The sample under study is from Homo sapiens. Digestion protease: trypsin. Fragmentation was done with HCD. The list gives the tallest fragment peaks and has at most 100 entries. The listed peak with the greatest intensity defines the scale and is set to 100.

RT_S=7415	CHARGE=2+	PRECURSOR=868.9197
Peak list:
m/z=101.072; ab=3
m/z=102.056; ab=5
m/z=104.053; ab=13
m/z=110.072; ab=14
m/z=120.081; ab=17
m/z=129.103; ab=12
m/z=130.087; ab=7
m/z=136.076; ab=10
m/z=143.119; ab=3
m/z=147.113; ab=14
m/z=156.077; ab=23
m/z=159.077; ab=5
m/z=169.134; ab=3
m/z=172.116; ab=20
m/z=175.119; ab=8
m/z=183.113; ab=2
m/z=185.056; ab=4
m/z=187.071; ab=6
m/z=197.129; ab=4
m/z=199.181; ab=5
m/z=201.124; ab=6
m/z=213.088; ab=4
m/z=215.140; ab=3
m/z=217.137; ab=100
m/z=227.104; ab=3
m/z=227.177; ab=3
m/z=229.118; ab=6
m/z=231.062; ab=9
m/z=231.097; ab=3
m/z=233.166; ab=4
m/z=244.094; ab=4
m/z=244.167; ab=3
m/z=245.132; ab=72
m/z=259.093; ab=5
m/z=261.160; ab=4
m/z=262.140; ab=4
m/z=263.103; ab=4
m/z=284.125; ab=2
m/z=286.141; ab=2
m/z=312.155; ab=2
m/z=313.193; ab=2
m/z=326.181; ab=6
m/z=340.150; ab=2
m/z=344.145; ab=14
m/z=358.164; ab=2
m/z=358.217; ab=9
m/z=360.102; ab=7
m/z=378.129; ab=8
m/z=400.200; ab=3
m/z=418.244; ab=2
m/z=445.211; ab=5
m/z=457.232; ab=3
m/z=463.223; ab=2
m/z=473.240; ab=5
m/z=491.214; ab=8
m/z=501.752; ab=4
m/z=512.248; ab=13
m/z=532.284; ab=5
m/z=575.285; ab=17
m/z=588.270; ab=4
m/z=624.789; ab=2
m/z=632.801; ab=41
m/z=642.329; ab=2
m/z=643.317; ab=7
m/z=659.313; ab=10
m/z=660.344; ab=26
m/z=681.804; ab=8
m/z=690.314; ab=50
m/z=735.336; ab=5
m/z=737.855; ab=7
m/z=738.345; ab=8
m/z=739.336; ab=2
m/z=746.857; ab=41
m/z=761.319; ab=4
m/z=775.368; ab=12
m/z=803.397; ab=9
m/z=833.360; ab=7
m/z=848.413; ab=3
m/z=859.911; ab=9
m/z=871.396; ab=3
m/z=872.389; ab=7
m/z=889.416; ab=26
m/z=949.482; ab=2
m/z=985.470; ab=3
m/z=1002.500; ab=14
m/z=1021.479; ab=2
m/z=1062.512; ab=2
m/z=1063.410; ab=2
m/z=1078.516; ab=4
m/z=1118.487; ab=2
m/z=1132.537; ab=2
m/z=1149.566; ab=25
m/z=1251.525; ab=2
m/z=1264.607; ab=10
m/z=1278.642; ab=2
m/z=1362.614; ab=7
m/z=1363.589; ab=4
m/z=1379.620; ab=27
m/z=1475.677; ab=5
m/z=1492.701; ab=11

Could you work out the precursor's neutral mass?
That works out to 1735.825 Da: (m/z − 1.00728) × 2.

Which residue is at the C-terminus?
Lysine, written K.

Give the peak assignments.
y(1) 147.113
y(2) 262.140
y(3) 418.244
y(4) 532.284
y(5) 660.344
y(6) 775.368
y(7) 889.416
y(7)²⁺ 445.211
y(8) 1002.500
y(8)²⁺ 501.752
y(9) 1149.566
y(9)²⁺ 575.285
y(10) 1264.607
y(10)²⁺ 632.801
y(11) 1379.620
y(11)²⁺ 690.314
y(12) 1492.701
y(12)²⁺ 746.857
y(13)²⁺ 803.397
b(2) 245.132
b(3) 358.217
b(4) 473.240
b(5) 588.270
b(6) 735.336
b(7) 848.413
b(12) 1475.677
b(12)²⁺ 738.345
y(1)-H2O 129.103
y(1)-NH3 130.087
y(5)-H2O 642.329
y(5)-NH3 643.317
y(7)-H2O 871.396
y(7)-NH3 872.389
y(8)-NH3 985.470
y(9)-NH3 1132.537
y(11)-NH3²⁺ 681.804
y(12)-H2O²⁺ 737.855
a(2) 217.137
precursor-H2O²⁺ 859.911
int LL-CO 199.181
int LN(deam)-CO 201.124
int LL 227.177
int LN(deam) 229.118
int N(deam)D 231.062
int FL-CO 233.166
int DQ 244.094
int FL 261.160
int DF 263.103
int LN(deam)D 344.145
int N(deam)DF 378.129
int LLN(deam)D 457.232
int LN(deam)DF 491.214
Q immonium 101.072
M immonium 104.053
F immonium 120.081

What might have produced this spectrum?
MLLN(deam)DFLNDQNRDK - 99%

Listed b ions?
b2, b3, b4, b5, b6, b7 and b12.

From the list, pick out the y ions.
y1, y2, y3, y4, y5, y6, y7, y8, y9, y10, y11, y12 and y13.

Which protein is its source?
Hydroxymethylglutaryl-CoA synthase, cytoplasmic (HMGCS1, Q01581), residues 278 to 291.

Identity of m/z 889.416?
m/z: 889.416 | Ion: y(7) | Description: the last 7 residues (NDQNRDK), charge 1+